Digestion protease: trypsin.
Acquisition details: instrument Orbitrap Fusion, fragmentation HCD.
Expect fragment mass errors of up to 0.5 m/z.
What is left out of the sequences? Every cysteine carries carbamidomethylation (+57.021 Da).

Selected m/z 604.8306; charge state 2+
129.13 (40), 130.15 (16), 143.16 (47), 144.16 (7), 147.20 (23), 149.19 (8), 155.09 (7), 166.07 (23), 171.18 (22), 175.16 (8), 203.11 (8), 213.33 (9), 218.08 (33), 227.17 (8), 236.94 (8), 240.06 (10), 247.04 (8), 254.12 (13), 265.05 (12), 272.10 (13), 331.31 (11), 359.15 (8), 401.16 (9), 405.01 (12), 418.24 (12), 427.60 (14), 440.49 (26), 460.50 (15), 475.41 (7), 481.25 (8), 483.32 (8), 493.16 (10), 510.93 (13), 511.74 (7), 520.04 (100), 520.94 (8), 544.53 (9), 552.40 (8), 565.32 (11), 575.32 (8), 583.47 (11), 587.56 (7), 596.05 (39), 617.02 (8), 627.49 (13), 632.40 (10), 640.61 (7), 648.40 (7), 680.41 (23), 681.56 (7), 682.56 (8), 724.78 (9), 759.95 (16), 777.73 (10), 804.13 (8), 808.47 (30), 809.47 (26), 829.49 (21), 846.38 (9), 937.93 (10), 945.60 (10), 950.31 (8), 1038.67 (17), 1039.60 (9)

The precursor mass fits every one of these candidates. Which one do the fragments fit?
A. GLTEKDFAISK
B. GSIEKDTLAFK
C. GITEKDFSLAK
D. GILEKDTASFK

The answer is C.

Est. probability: 0.99
Ion assignments: y1-H2O (129.13), a2 (143.16), y1 (147.20), b2 (171.18), y2 (218.08), b3-H2O (254.12), b3 (272.10), y3 (331.31), b4 (401.16), y7 2+ (405.01), y4 (418.24), y9 2+ (520.04), y5 (565.32), prec-H2O 2+ (596.05), y6 (680.41), y6 M+1 (681.56), y7 (808.47), y9 (1038.67), y9 M+1 (1039.60)